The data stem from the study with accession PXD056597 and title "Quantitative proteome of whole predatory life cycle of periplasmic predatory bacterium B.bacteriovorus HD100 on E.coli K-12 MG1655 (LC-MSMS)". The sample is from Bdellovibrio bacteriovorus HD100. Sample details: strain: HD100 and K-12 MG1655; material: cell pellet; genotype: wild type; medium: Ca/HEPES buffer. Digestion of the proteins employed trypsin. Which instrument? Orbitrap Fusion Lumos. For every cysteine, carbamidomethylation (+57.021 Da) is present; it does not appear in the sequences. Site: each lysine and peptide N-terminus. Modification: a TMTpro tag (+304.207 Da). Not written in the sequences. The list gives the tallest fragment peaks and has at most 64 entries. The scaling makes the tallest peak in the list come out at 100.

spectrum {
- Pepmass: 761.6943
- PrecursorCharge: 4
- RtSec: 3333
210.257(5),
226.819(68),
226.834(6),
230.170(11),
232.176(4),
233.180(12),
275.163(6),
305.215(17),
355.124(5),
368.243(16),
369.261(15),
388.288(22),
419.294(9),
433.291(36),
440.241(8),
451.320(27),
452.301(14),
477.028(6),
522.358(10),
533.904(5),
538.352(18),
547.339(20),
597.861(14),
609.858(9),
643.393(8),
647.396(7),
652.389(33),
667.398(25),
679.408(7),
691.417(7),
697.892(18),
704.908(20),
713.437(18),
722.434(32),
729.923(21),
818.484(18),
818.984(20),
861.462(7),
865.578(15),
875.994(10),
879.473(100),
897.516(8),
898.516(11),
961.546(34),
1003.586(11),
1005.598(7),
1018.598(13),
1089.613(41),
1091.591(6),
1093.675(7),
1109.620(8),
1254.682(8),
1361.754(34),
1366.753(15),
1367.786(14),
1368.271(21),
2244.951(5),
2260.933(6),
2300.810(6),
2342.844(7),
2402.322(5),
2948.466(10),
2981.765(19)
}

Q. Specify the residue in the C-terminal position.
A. It is lysine (K).

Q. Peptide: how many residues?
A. Peptide length = 16 residues.

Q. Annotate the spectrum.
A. y(1) +K = 451.32 | y(2) +S = 538.35 | y(3) +E = 667.40 | y(5) +PD = 879.47 | y(5)(2+) = 440.24 | y(7) +PL = 1089.61 | y(9)(2+) +NK = 818.48 | y(10)(2+) +D = 875.99 | b(1)(2+) +K = 369.26 | b(2) +Q = 865.58 | b(2)(2+) = 433.29 | b(4) +PM = 1093.68 | b(4)(2+) = 547.34 | b(5)(2+) +T = 597.86 | b(6)(2+) +V = 647.40 | b(7)(2+) +D = 704.91 | b(9)(3+) +NK = 652.39 | b(11)(3+) +PL = 722.43 | y(5)-H2O = 861.46 | intact tag = 305.22 | y(9)(2+)+i = 818.98

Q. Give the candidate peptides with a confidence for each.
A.
* KQPMTVDNKPLPDESK (prob. 99%)

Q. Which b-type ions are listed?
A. b1, b2, b4, b5, b6, b7, b9 and b11.

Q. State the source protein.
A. Lipoprotein (Bd3070, Q6MIS8), residues 481 to 496.

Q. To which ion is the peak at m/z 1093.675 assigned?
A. m/z 1093.675, ion b(4), the first 4 residues (KQPM), charge 1+.

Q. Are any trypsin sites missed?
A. After K1; 1 in total.